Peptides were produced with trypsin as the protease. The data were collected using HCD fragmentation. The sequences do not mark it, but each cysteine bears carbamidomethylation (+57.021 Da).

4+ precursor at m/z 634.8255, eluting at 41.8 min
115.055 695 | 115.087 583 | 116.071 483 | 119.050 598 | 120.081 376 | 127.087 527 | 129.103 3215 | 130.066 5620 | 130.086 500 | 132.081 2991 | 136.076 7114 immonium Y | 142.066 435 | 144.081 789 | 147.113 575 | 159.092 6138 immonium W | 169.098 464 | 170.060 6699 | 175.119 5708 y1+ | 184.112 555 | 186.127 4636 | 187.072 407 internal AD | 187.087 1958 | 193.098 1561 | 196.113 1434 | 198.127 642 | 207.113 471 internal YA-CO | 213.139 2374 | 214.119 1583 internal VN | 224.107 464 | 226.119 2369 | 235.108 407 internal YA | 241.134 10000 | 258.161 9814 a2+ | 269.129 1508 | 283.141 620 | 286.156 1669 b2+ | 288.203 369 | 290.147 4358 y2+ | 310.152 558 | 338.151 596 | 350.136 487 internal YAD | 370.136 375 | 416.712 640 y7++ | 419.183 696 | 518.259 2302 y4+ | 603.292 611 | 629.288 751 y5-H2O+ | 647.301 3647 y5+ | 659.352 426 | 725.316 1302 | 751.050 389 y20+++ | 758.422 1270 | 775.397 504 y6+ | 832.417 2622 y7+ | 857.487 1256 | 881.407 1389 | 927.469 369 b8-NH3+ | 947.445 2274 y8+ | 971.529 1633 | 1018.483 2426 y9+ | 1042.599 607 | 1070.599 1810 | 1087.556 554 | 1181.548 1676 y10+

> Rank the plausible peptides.
WVSSSLRQVVNVYADGKEVEDR - 0.99

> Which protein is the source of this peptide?
Butyrophilin subfamily 3 member A1 (BTN3A1, O00481), residues 67 to 88 (not unique: other genes encoding it, 2).

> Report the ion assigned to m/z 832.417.
The annotation at m/z 832.417 is y7+, which stands for the last 7 residues (GKEVEDR), charge 1+.

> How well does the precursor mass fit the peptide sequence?
Computed m/z 634.8252, giving +0.4 ppm error.